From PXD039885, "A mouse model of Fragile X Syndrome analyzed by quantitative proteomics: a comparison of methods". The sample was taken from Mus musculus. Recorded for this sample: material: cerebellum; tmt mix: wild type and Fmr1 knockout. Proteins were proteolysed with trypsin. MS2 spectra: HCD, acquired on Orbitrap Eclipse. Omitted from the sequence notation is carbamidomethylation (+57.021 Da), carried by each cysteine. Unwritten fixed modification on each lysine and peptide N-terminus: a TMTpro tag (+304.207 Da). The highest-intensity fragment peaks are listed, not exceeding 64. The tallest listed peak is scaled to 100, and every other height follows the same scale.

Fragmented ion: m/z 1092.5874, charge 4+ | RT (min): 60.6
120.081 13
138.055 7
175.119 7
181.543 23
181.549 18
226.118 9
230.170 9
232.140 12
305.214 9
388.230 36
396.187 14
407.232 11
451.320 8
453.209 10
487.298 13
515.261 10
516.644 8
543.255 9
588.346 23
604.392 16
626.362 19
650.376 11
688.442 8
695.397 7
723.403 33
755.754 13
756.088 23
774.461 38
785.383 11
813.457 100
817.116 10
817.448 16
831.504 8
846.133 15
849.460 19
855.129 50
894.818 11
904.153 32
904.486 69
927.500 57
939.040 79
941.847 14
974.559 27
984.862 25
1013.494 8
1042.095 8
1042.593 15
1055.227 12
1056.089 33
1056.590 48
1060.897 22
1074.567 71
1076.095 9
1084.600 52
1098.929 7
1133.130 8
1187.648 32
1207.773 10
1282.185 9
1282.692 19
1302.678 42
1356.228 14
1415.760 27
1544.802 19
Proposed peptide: RLNSKPQDLTDAYGPPSNFLEIDIFNPQTVGVGR
Chance of being right: 99%
Other contenders: n/a
PTMs: only the fixed ones; Elemental formula: C183[13C]14H310N48[15N]4O59; Error: -0.0 ppm; Explained intensity: 84%; Backbone bonds with an ion: 23 of 33; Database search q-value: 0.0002; Taxon: Mus musculus; Measured neutral mass: 4366.320 Da
Ions assigned: 175.119 (y1) | 232.140 (y2) | 388.230 (y4) | 487.298 (y5) | 588.346 (y6) | 813.457 (y8) | 407.232 (y8²⁺) | 927.500 (y9) | 1074.567 (y10) | 1187.648 (y11) | 1302.678 (y12) | 1415.760 (y13) | 1544.802 (y14) | 688.442 (b3) | 1207.773 (b5) | 604.392 (b5²⁺) | 774.461 (b8²⁺) | 516.644 (b8³⁺) | 939.040 (b11²⁺) | 626.362 (b11³⁺) | 974.559 (b12²⁺) | 1056.089 (b13²⁺) | 1084.600 (b14²⁺) | 723.403 (b14³⁺) | 1133.130 (b15²⁺) | 755.754 (b15³⁺) | 817.116 (b17³⁺) | 1282.185 (b18²⁺) | 855.129 (b18³⁺) | 904.153 (b19³⁺) | 941.847 (b20³⁺) | 984.862 (b21³⁺) | 1060.897 (b23³⁺) | 1076.095 (b14-NH3²⁺) | 226.118 (int(PQ)) | 396.187 (int(PPSN)) | 543.255 (int(PPSNF)) | 120.081 (immonium F) | 305.214 (whole tag) | 756.088 (b15³⁺ M+1) | 817.448 (b17³⁺ M+1) | 904.486 (b19³⁺ M+1) | 1056.590 (b13²⁺ M+1) | 1282.692 (b18²⁺ M+1)